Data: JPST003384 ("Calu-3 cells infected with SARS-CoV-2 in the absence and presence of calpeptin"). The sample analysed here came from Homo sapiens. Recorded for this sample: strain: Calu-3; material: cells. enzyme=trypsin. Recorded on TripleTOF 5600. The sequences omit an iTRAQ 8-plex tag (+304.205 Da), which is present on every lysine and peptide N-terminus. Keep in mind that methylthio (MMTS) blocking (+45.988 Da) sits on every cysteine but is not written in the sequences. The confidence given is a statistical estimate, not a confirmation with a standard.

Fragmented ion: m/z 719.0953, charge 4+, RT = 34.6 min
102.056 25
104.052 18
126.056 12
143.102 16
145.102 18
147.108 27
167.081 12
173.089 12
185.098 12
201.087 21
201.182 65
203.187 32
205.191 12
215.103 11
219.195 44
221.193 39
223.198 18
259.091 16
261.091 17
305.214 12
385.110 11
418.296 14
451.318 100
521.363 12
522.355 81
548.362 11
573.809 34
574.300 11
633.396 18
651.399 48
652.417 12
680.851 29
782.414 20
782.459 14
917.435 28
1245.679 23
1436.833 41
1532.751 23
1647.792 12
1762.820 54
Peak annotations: 102.056 [imm E], 104.052 [imm M], 201.087 [int AE], 215.103 [int VD], 259.091 [int EE], 261.091 [int EM], 305.214 [cleaved tag], 418.296 [b1], 451.318 [y1], 522.355 [y2], 573.809 [b7++], 633.396 [y3-H2O], 651.399 [y3], 680.851 [b9++], 917.435 [b14++], 1245.679 [b8], 1532.751 [b11], 1647.792 [b12], 1762.820 [b13]
Peptide: LERENAEVDGDDDAEEMEAK (99%)
Modified residues: only the fixed ones | Formula: C103[13C]14H189N31[15N]2O48S | Monoisotopic mass: 2872.3494 Da | Mass error: +0.9 ppm | Bonds covered: 11 of 19 | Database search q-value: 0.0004 | Taxon: Homo sapiens | Order taken from the database: E2-E7, G10-D11, E15-M17